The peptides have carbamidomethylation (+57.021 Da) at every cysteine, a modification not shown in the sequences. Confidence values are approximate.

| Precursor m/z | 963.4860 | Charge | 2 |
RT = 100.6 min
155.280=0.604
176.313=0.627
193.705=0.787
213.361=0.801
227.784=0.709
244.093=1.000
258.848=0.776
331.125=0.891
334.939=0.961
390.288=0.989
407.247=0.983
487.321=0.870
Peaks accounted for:
244.093 b2
331.125 b3
Potential peptides:
1. DQSYFLYALEHEVIAK - weak
Precursor neutral mass: 1924.957 Da

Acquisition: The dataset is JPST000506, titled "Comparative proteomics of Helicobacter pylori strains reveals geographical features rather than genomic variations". Recorded for this sample: organism: Helicobacter pylori. Protease: trypsin.